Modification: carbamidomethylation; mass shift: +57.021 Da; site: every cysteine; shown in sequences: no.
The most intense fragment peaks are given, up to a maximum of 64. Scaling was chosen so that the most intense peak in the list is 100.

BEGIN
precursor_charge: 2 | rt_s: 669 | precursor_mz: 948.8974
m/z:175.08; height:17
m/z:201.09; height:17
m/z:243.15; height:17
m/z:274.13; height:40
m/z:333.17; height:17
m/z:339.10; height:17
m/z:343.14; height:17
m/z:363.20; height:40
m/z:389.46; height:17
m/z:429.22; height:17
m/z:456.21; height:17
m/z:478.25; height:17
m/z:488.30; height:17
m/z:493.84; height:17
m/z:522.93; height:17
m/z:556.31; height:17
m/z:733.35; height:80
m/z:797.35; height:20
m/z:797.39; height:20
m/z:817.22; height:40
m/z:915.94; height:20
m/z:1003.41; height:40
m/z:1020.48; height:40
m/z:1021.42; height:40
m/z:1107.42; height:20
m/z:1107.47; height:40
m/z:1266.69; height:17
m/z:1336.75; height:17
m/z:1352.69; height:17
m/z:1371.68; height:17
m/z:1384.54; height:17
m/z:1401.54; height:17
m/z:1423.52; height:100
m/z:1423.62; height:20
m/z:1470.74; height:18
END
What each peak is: {"363.20": "y3 +TSR", "733.35": "y7", "1107.47": "y11", "274.13": "b3 +AMA", "1003.41": "y10-NH3", "343.14": "b4-H2O", "1401.54": "b15-H2O"}
Assignment: AMASISDNSGDDPASDTSR
P(correct): 60%

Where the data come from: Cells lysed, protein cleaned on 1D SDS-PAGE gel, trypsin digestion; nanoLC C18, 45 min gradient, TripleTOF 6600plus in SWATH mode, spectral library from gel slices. Proteolysis was carried out with trypsin. The peptides were measured on TripleTOF 6600+.